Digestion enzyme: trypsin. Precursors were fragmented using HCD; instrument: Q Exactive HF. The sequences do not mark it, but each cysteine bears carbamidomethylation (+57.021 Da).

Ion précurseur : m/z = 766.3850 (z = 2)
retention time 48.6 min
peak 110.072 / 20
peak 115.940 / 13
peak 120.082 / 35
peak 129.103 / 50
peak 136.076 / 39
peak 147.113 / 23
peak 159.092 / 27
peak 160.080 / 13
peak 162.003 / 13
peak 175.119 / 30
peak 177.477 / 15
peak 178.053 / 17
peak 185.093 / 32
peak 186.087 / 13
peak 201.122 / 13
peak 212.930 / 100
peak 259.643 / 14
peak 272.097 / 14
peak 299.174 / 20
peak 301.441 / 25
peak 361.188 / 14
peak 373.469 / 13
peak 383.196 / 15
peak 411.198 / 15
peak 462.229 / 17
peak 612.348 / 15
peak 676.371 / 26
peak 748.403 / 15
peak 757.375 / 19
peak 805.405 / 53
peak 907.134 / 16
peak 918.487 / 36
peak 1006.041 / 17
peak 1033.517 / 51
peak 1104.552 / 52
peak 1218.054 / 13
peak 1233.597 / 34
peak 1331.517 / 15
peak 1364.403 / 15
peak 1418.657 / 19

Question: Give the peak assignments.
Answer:
175.12	y1 +R
361.19	y3 +GE
462.23	y4 +T
676.37	y6 +TL
805.41	y7 +E
918.49	y8 +I
1033.52	y9 +D
1104.55	y10 +A
1233.60	y11 +E
1418.66	y13 +GQ
299.17	b3 +IGQ
757.38	prec-H2O++

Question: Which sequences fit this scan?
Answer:
  IGQEADIETLTGER, high, 99%

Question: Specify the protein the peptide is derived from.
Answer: Fatty acid binding protein 1-B.1 (fabp1b.1, Q4VBT1), residues 65 to 78.

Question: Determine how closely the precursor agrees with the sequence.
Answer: A theoretical m/z of 766.3836 puts the error at +1.9 ppm.

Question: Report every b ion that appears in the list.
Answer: b3.

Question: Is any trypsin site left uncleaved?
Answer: Count: 0.